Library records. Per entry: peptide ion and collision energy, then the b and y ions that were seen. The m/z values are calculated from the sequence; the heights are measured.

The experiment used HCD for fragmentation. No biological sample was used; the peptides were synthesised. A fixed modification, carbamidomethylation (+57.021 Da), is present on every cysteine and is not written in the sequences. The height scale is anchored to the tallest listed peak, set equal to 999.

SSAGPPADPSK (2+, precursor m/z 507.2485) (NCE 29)
839.426; 512 y(9) / 768.389; 659 y(8) /
711.367; 999 y(7) / 614.314; 397 y(6) /
446.225; 90 y(4) / 420.217; 128 y(9)^2 /
384.698; 167 y(8)^2 / 356.187; 939 y(7)^2 /
331.198; 289 y(3) / 303.130; 321 b(4) /
246.108; 100 b(3) / 175.071; 297 b(2) /
147.113; 121 y(1)

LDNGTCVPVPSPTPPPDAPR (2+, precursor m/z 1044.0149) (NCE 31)
1426.769; 63 y(14) / 1327.700; 999 y(13) /
1230.648; 45 y(12) / 1131.579; 745 y(11) /
1034.526; 48 y(10) / 956.451; 68 b(9) /
947.495; 141 y(9) / 857.382; 22 b(8) /
760.329; 91 b(7) / 749.394; 446 y(7) /
664.354; 19 y(13)^2 / 661.261; 39 b(6) /
652.341; 62 y(6) / 566.293; 59 y(11)^2 /
555.289; 60 y(5) / 501.230; 16 b(5) /
343.209; 213 y(3) / 272.172; 66 y(2) /
175.119; 14 y(1)

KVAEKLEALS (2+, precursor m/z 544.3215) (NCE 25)
982.593; 55 b(9) / 959.541; 293 y(9) /
869.509; 199 b(8) / 860.472; 542 y(8) /
798.472; 122 b(7) / 789.435; 51 y(7) /
669.429; 70 b(6) / 660.393; 38 y(6) /
556.345; 72 b(5) / 532.298; 16 y(5) /
491.800; 999 b(9)^2 / 435.258; 190 b(8)^2 /
428.250; 114 b(4) / 399.740; 50 b(7)^2 /
335.218; 14 b(6)^2 / 299.208; 44 b(3) /
290.171; 19 y(3) / 228.171; 135 b(2) /
219.134; 106 y(2) / 106.050; 33 y(1)